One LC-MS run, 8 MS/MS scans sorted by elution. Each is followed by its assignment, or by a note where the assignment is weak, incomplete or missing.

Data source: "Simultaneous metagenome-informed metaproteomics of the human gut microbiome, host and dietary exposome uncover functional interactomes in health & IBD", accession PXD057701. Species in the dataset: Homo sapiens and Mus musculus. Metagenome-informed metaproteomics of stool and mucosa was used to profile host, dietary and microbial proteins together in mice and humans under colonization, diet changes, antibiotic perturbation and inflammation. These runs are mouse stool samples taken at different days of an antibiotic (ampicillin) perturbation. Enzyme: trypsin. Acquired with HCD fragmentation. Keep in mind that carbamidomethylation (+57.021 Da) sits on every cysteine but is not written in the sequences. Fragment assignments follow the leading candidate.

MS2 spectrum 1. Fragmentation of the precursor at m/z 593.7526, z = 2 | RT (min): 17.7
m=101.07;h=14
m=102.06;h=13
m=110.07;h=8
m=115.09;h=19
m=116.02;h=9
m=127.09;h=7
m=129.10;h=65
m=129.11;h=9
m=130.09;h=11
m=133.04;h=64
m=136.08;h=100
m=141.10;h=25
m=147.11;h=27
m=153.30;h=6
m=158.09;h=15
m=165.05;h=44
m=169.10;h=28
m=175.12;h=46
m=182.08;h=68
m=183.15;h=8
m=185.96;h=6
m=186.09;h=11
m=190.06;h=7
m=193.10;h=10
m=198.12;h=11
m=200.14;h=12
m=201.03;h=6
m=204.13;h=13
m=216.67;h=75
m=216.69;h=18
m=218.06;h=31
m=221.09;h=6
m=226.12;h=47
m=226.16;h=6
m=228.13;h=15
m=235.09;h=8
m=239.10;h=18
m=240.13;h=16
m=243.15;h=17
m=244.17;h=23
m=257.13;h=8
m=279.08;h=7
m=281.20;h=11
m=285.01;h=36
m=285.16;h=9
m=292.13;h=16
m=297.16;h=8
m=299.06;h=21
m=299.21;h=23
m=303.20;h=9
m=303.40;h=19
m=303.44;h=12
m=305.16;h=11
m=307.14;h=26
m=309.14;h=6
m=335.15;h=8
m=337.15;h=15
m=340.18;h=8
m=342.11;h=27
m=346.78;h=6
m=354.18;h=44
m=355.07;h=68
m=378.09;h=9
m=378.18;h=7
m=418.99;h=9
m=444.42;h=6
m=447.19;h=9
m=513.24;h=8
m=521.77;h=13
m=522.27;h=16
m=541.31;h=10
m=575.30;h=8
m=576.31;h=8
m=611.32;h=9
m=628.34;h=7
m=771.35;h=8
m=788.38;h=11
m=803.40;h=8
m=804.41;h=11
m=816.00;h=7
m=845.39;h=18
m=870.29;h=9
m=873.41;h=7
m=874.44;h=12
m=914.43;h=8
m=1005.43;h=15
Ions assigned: 182.08 -> y1; 342.11 -> y2; 200.14 -> b2; 299.21 -> b3; 541.31 -> b5; 628.34 -> b6; 788.38 -> b7; 845.39 -> b8; 1005.43 -> b9; 870.29 -> y7-H2O; 281.20 -> b3-H2O; 611.32 -> b6-NH3; 771.35 -> b7-NH3; 378.09 -> int CGC; 101.07 -> immonium Q; 133.04 -> immonium C(cam); 136.08 -> immonium Y
Peptide matches:
#1 KAVQNSCGCY: 0.99
Modified residues: only the fixed ones
Calculated mass: 1185.4907 Da
Explained intensity: 26%
Order not fixed by the main ion series: K1-A2, Q4-N5

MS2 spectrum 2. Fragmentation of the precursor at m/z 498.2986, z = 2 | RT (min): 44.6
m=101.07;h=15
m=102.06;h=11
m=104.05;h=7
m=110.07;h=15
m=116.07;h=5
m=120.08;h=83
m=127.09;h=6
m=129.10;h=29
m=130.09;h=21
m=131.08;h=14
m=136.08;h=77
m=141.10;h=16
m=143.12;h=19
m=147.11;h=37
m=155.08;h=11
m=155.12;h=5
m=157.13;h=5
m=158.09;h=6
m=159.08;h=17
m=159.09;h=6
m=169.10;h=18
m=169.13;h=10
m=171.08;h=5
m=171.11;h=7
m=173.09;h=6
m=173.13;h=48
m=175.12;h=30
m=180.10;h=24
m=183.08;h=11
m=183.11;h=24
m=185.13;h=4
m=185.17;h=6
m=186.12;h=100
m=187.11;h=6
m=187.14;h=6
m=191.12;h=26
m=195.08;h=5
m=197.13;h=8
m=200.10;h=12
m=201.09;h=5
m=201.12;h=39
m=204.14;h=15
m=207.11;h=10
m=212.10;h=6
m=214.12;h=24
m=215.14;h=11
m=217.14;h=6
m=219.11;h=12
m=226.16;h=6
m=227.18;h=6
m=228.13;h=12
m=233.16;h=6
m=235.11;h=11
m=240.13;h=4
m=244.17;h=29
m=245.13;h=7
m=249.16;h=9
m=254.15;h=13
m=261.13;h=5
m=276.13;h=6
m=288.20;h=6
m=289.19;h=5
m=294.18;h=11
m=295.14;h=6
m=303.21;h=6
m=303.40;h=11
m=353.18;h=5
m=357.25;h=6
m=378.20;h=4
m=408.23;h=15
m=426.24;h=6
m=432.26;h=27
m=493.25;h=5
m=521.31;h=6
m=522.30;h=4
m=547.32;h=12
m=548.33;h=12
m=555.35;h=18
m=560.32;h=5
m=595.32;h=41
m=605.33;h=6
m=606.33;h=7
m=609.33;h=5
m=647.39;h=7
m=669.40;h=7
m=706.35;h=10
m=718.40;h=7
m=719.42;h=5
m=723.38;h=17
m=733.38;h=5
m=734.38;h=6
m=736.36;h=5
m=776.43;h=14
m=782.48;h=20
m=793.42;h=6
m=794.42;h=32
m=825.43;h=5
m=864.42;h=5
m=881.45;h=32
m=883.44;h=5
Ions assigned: 147.11 -> y1; 244.17 -> y2; 357.25 -> y3; 555.35 -> y5; 669.40 -> y6; 782.48 -> y7; 214.12 -> b2; 129.10 -> y1-H2O; 130.09 -> y1-NH3; 226.16 -> y2-H2O; 186.12 -> a2
Peptide matches:
#1 NVINPTLPK: 0.85
Modified residues: none
Calculated mass: 994.5811 Da
Explained intensity: 21%
Order not fixed by the main ion series: N1-V2, P5-T6

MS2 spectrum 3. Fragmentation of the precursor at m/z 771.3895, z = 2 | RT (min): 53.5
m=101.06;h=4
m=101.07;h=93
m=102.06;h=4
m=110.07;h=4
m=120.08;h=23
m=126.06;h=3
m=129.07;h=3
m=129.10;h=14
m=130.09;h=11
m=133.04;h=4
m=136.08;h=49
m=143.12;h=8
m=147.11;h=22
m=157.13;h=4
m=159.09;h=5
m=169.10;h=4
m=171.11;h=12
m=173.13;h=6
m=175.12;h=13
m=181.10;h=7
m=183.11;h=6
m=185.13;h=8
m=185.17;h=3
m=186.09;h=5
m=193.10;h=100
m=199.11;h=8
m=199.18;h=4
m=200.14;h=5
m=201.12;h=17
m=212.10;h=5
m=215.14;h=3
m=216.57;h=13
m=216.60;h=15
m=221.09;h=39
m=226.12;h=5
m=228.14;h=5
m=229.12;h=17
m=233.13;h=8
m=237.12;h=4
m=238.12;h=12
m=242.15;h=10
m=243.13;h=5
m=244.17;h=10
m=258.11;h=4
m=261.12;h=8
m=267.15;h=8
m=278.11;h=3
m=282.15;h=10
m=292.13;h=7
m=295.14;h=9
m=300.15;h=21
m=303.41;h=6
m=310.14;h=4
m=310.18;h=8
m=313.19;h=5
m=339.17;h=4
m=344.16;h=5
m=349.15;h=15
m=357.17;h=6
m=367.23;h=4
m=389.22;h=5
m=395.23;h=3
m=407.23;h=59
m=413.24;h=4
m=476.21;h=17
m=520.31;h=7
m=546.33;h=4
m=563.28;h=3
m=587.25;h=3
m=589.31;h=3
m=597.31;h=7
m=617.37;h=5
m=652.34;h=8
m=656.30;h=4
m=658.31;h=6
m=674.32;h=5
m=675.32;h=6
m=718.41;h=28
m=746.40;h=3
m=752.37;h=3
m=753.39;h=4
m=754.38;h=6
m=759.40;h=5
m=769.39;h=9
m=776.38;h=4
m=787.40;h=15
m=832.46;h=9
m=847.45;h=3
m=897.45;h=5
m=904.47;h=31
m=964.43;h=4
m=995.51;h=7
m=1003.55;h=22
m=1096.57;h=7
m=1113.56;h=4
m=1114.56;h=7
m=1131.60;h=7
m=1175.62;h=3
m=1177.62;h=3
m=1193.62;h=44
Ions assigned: 147.11 -> y1; 310.18 -> y2; 407.23 -> y3; 520.31 -> y4; 718.41 -> y6; 832.46 -> y7; 995.51 -> y8; 1096.57 -> y9; 1193.62 -> y10; 597.31 -> y10²⁺; 221.09 -> b2; 349.15 -> b3; 129.10 -> y1-H2O; 130.09 -> y1-NH3; 389.22 -> y3-H2O; 1175.62 -> y10-H2O; 652.34 -> y11-H2O²⁺; 193.10 -> a2; 476.21 -> int PTYN; 674.32 -> int PTYNPT; 101.07 -> immonium Q; 136.08 -> immonium Y
Peptide matches:
#1 GYQPTYNPTLPYK: 0.99
Modified residues: none
Calculated mass: 1540.7562 Da
Explained intensity: 50%
Order not fixed by the main ion series: G1-Y2, P8-T9

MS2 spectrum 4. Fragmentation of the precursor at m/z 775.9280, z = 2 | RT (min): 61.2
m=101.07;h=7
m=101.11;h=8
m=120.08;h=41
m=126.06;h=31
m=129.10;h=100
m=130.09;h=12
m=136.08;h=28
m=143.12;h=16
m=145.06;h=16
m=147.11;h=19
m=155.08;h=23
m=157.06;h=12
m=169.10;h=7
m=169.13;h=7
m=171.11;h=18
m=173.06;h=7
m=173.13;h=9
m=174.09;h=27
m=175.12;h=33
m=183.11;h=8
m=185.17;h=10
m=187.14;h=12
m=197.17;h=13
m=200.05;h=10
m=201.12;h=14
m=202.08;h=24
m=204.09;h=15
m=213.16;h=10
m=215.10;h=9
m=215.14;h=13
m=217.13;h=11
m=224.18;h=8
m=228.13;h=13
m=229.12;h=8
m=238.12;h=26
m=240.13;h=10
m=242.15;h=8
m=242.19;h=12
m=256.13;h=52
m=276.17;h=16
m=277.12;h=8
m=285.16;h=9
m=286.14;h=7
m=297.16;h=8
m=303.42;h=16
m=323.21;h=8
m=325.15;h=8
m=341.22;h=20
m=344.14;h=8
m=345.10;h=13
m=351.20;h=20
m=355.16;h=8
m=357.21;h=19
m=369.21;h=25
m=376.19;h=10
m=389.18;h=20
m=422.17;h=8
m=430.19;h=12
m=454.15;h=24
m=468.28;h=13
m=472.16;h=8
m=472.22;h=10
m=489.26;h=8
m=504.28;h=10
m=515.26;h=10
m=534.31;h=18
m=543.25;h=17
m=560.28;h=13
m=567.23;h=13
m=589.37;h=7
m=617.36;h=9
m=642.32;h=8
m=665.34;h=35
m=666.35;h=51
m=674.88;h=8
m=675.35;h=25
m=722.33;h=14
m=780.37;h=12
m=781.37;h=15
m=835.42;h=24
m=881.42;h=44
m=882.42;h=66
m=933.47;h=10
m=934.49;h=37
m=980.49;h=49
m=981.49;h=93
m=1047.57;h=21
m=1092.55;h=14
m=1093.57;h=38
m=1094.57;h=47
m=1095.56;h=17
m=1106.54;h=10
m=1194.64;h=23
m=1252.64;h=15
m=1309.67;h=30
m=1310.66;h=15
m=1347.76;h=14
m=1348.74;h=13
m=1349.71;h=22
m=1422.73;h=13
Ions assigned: 175.12 -> y1; 276.17 -> y2; 722.33 -> y4; 835.42 -> y5; 934.49 -> y6; 1047.57 -> y7; 1194.64 -> y8; 1309.67 -> y9; 1422.73 -> y10; 242.19 -> b2; 357.21 -> b3; 504.28 -> b4; 617.36 -> b5; 224.18 -> b2-H2O; 101.11 -> a1; 589.37 -> a5; 120.08 -> immonium F
Peptide matches:
#1 KLDFIVLN[HexNAc]ETR: 0.85
Modified residues: an N-acetylhexosamine on N8
Calculated mass: 1549.8352 Da
Explained intensity: 17%
Organism: Mus musculus
Order not fixed by the main ion series: N8-E9

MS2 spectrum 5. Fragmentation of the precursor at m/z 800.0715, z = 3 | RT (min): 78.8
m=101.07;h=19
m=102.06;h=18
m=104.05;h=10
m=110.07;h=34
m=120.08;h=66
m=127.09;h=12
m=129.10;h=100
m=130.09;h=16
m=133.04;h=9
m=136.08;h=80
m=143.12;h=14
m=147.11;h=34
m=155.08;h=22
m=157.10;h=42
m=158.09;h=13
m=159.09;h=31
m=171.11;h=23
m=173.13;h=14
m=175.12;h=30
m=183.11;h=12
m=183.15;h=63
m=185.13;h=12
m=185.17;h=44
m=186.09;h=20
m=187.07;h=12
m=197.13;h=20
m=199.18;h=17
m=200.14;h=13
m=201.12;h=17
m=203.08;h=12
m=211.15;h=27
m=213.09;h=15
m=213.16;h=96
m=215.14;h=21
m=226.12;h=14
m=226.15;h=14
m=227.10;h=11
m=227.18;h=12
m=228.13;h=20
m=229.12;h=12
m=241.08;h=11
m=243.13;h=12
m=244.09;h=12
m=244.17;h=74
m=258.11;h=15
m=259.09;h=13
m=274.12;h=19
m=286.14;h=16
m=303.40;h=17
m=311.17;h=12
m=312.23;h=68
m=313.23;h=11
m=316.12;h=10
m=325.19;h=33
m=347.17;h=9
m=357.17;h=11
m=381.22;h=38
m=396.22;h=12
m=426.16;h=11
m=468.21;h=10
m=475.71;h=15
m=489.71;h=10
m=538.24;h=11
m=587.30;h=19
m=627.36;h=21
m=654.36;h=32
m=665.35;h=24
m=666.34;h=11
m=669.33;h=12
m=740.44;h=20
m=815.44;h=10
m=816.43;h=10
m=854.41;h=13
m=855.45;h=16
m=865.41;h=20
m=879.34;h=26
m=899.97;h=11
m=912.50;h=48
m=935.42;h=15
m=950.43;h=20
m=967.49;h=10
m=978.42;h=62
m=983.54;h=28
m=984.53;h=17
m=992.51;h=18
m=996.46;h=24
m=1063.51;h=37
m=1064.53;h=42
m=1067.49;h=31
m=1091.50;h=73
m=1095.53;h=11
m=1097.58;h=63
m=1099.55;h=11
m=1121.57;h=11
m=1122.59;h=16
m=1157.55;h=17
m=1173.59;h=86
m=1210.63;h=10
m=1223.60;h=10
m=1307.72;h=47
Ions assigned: 147.11 -> y1; 244.17 -> y2; 381.22 -> y3; 627.36 -> y5; 740.44 -> y6; 912.50 -> y8; 983.54 -> y9; 1097.58 -> y10; 1307.72 -> y12; 654.36 -> y12²⁺; 899.97 -> y16²⁺; 992.51 -> y18²⁺; 1121.57 -> y20²⁺; 157.10 -> b2; 286.14 -> b3; 879.34 -> b8; 978.42 -> b9; 1091.50 -> b10; 130.09 -> y1-NH3; 226.15 -> y2-H2O; 129.10 -> a2; 950.43 -> a9; 1063.51 -> a10; 244.09 -> int AGD; 316.12 -> int EEG; 325.19 -> int PIN; 396.22 -> int PINA; 101.07 -> immonium Q; 102.06 -> immonium E; 110.07 -> immonium H; 120.08 -> immonium F
Peptide matches:
#1 GVEEGQEQVIPINAGDLFVHPK with a sodium ion in place of a proton (+21.982 Da) (unlocalised): 0.90
Organism: Mus musculus

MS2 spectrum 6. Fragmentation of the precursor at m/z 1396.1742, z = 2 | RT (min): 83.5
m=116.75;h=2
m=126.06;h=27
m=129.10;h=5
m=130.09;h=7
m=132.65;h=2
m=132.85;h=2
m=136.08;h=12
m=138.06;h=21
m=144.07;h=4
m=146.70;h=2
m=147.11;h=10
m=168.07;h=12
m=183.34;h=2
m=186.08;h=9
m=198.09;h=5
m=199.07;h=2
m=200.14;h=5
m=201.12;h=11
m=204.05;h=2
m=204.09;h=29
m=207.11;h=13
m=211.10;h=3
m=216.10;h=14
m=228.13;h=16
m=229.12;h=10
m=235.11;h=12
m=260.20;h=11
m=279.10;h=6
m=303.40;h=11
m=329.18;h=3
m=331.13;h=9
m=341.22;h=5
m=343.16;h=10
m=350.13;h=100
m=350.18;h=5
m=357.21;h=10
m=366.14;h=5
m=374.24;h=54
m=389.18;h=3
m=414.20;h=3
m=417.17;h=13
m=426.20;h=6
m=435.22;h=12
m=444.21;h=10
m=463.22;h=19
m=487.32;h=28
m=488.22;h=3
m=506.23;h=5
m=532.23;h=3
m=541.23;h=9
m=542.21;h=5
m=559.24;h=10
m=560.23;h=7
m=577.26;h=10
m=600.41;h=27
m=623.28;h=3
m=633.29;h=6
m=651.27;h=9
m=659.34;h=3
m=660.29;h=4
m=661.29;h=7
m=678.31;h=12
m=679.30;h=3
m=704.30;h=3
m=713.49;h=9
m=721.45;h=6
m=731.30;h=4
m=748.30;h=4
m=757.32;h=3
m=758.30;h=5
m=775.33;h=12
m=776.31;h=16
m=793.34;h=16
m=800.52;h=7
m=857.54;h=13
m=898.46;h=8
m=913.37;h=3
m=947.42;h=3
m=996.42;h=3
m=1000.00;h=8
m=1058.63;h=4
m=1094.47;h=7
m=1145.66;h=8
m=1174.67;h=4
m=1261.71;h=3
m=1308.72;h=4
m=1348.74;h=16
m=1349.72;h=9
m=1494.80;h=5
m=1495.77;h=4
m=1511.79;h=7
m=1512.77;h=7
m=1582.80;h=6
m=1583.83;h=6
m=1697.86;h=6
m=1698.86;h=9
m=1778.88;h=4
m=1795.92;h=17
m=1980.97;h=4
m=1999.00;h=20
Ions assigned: 147.11 -> y1; 260.20 -> y2; 374.24 -> y3; 487.32 -> y4; 600.41 -> y5; 713.49 -> y6; 800.52 -> y7; 857.54 -> y8; 1174.67 -> y9; 1261.71 -> y10; 1348.74 -> y11; 1511.79 -> y12; 1582.80 -> y13; 1697.86 -> y14; 1999.00 -> y17; 1000.00 -> y17²⁺; 235.11 -> b2; 350.13 -> b3; 463.22 -> b4; 577.26 -> b5; 678.31 -> b6; 793.34 -> b7; 947.42 -> b9; 1094.47 -> b10; 129.10 -> y1-H2O; 130.09 -> y1-NH3; 357.21 -> y3-NH3; 1980.97 -> y17-H2O; 559.24 -> b5-H2O; 560.23 -> b5-NH3; 660.29 -> b6-H2O; 661.29 -> b6-NH3; 775.33 -> b7-H2O; 776.31 -> b7-NH3; 207.11 -> a2; 435.22 -> a4; 198.09 -> int NT-H2O; 200.14 -> int LN-CO; 201.12 -> int SL; 216.10 -> int NT; 228.13 -> int LN; 229.12 -> int DL; 279.10 -> int YD; 329.18 -> int LNT; 331.13 -> int NTD; 341.22 -> int LIN; 343.16 -> int DLN; 417.17 -> int DPGF; 444.21 -> int DLNT; 506.23 -> int YDLN; 651.27 -> int PGFDAY; 136.08 -> immonium Y; 1698.86 -> y14 M+1
Peptide matches:
#1 AYDLNTDPGFDAYSSN[HexNAc]GSLLINIK: 0.85
Modified residues: an N-acetylhexosamine on N16
Calculated mass: 2790.3236 Da
Explained intensity: 70%
Organism: Mus musculus
Order not fixed by the main ion series: A1-Y2, P8-G9

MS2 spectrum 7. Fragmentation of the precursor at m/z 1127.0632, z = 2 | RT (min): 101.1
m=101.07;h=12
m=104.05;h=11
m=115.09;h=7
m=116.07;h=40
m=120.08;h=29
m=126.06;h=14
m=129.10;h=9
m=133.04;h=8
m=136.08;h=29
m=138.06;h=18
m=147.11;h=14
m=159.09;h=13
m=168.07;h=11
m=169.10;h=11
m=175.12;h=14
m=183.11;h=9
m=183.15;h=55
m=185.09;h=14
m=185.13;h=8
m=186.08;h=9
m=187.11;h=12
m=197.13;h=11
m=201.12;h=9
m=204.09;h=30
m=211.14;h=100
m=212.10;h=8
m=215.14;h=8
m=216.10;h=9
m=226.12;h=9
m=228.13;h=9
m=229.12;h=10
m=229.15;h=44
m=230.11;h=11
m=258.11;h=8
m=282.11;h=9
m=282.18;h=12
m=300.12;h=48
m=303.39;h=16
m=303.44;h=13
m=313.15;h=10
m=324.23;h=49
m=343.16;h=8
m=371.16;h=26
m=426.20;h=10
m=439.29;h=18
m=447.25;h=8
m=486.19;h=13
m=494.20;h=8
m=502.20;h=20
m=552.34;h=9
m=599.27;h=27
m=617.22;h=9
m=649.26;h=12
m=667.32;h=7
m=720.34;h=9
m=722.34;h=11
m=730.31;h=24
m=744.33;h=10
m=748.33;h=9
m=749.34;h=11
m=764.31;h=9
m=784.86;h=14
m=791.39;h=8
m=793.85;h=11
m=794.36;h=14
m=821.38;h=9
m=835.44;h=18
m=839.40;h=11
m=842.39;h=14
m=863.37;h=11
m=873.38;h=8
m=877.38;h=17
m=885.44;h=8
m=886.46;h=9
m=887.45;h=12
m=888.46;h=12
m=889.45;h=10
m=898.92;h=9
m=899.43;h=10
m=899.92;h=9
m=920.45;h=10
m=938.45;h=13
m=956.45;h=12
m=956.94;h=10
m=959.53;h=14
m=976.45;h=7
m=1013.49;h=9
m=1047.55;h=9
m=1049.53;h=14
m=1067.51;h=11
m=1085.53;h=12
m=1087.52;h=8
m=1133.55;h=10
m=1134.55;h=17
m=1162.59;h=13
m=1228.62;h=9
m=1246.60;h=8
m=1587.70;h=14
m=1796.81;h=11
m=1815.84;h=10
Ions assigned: 116.07 -> y1; 229.15 -> y2; 439.29 -> y4; 229.12 -> b2; 599.27 -> b6; 730.31 -> b7; 877.38 -> b8; 976.45 -> b9; 956.45 -> b18²⁺; 211.14 -> y2-H2O; 324.23 -> y3-H2O; 1796.81 -> b17-H2O; 898.92 -> b17-H2O²⁺; 201.12 -> a2; 104.05 -> immonium M; 120.08 -> immonium F
Peptide matches:
#1 LDPSDAMFVDVIHTDSAPIIP: 0.90
Modified residues: none
Calculated mass: 2252.1035 Da
Explained intensity: 29%
Organism: Mus musculus
Order not fixed by the main ion series: L1-D2, P3-A6, D10-A17

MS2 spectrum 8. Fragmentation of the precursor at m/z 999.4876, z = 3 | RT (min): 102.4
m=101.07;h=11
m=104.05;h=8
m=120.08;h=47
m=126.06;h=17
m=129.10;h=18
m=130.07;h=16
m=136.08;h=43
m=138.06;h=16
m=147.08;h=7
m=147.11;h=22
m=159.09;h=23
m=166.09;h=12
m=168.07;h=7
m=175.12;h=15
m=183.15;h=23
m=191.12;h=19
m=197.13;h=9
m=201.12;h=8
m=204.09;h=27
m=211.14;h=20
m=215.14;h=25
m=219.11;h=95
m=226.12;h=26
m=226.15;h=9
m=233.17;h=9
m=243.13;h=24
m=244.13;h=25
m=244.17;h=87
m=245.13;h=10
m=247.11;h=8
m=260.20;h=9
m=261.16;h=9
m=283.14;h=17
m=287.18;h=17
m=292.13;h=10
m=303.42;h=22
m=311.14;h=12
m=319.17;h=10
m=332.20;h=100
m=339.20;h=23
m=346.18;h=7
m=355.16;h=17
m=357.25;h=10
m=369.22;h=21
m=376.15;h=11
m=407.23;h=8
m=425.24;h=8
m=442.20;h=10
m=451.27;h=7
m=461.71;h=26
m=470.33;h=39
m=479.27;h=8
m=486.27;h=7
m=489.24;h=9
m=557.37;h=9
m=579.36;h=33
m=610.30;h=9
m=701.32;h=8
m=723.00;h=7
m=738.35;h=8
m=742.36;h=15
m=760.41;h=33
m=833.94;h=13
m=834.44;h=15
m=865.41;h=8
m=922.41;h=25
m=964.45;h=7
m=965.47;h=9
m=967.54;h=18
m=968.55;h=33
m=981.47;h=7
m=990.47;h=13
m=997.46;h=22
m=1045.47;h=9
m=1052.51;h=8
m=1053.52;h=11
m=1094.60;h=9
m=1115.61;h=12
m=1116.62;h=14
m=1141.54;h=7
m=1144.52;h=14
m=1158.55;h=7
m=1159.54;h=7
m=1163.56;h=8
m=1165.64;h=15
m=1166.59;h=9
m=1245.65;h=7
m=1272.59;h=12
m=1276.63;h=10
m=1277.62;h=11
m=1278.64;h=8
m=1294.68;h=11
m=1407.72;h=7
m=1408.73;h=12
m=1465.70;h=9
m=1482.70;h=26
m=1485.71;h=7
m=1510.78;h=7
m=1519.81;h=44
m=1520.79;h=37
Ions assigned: 175.12 -> y1; 319.17 -> y3; 610.30 -> y5; 738.35 -> y6; 997.46 -> y8; 1144.52 -> y9; 1272.59 -> y10; 1482.70 -> y12; 1045.47 -> b9; 1158.55 -> b10; 922.41 -> y7-H2O; 461.71 -> y7-H2O²⁺; 1465.70 -> y12-NH3; 1141.54 -> b10-NH3; 101.07 -> immonium Q; 120.08 -> immonium F; 136.08 -> immonium Y; 159.09 -> immonium W
Peptide matches:
#1 YGPENEQNLLWGLPLQFGW[Oxidation]QYQSGR: 0.40